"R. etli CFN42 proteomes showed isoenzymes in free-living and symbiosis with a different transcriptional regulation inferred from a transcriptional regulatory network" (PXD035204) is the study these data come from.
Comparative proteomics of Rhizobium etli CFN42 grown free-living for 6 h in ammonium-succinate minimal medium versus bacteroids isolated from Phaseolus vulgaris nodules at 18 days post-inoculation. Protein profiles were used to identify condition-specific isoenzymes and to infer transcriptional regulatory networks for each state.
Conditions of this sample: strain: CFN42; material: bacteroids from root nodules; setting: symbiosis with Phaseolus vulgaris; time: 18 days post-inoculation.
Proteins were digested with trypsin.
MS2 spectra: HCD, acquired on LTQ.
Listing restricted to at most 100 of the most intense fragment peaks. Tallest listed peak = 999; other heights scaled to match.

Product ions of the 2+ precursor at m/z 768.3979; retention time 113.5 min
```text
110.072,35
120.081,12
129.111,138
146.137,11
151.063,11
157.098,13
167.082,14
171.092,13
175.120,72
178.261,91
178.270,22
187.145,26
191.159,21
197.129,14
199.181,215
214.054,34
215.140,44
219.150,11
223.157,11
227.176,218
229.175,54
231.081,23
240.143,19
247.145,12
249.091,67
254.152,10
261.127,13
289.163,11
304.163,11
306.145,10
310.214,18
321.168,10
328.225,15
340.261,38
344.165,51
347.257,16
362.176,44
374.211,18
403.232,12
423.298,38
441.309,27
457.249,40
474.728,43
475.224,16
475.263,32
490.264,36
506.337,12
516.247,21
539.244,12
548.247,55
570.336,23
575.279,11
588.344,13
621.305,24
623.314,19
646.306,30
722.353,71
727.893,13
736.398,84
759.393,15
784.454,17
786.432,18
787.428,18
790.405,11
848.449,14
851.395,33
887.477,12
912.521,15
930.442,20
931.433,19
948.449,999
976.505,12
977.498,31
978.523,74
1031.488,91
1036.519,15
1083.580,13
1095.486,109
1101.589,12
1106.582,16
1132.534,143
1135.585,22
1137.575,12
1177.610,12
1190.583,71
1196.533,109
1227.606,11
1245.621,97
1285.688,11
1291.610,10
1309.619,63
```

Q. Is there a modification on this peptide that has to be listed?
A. Yes, the peptide carries oxidation on M5.

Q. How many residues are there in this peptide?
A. It contains 13 residues.

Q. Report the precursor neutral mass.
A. 1534.781 Da = 2 × (m/z − 1.00728).

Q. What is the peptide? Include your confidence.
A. LILTM[+15.9949]PETMSVER [confident, 99%]

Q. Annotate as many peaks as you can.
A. 175.120 y1, 187.145 int(LT-CO), 197.129 int(LT-H2O), 199.181 a2, 215.140 int(LT), 227.176 b2, 231.081 int(TM[+15.9949]-H2O), 249.091 int(TM[+15.9949]), 304.163 y2, 310.214 int(ILT-H2O), 328.225 int(ILT), 340.261 b3, 344.165 int(LTM[+15.9949]-H2O), 362.176 int(LTM[+15.9949]), 403.232 y3, 423.298 b4-H2O, 441.309 b4, 474.728 y8++, 475.263 int(ILTM[+15.9949]), 490.264 y4, 516.247 y9-CH4SO++, 539.244 y9-H2O++, 548.247 y9++, 570.336 b5-H2O, 588.344 b5, 621.305 y5, 646.306 y11-H2O++, 722.353 y6, 736.398 p-CH4SO++, 759.393 p-H2O++, 851.395 y7, 930.442 y8-H2O, 948.449 y8, 1031.488 y9-CH4SO, 1095.486 y9, 1132.534 y10-CH4SO, 1196.533 y10, 1245.621 y11-CH4SO, 1291.610 y11-H2O, 1309.619 y11

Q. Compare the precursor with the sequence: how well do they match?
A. Taking 768.3940 as the calculated m/z, the error equals +5.0 ppm.